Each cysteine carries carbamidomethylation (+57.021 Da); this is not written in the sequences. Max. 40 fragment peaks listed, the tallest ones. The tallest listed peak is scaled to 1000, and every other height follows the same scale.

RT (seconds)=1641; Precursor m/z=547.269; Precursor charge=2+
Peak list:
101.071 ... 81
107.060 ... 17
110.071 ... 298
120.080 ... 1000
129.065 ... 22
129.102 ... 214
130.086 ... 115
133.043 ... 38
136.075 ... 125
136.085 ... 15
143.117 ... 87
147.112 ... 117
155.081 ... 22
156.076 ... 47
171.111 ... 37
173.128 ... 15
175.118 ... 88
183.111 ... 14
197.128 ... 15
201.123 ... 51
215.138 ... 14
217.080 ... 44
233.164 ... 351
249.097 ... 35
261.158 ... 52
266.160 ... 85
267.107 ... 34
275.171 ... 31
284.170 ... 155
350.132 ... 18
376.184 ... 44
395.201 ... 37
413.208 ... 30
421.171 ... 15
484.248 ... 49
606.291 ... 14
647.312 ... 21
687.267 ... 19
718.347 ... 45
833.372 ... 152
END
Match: FLDAYAEHK
Certainty: high, 99%
Modifications: none
Calculated mass: 1092.5240 Da
Backbone bonds with an ion: 7 of 8
Order taken from the database: F1-L2
Peaks accounted for: {"immonium H": 110.07, "immonium F": 120.08, "y1-H2O+": 129.10, "y1-NH3+": 130.09, "immonium Y": 136.08, "y1+": 147.11, "a2+": 233.16, "int. EH-H2O": 249.10, "b2+": 261.16, "y2-H2O+": 266.16, "int. EH": 267.11, "y2+": 284.17, "int. DAY": 350.13, "b3+": 376.18, "y3-H2O+": 395.20, "y3+": 413.21, "int. DAYA": 421.17, "y4+": 484.25, "y5+": 647.31, "y6+": 718.35, "y7+": 833.37}

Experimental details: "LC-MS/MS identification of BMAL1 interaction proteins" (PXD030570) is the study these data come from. Species sampled: Homo sapiens. Peptides were generated by digestion with trypsin. Mass spectrometer: Q Exactive. Fragmentation method: HCD.